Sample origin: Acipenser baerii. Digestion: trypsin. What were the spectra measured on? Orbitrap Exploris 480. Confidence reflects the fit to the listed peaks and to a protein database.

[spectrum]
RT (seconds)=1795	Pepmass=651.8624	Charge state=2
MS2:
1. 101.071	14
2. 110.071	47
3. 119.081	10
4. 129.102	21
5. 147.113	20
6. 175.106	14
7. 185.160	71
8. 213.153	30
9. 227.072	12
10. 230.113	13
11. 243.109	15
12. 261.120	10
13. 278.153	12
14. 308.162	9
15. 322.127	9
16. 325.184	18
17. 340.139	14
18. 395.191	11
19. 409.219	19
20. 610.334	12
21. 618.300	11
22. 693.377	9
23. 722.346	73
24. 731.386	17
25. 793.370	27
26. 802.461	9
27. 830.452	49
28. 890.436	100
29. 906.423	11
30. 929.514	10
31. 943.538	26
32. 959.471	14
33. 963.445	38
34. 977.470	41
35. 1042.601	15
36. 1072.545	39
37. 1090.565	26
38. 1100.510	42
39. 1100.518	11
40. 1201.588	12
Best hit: IVETLHHLVQN 99%
Modified residues: none
Monoisotopic mass: 1301.7092 Da
Cleavages seen: 5 of 10
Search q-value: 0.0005
Protein: Vitellogenin (EOD39_12989, A0A662YPP2)
Position in protein: 306-316
Measured neutral mass: 1301.710 Da
Ion assignments:
101.071: immonium Q
110.071: immonium H
243.109: y2-18
261.120: y2
610.334: y5
802.461: a7
830.452: b7
943.538: b8
1042.601: b9
1072.545: y9-18
1090.565: y9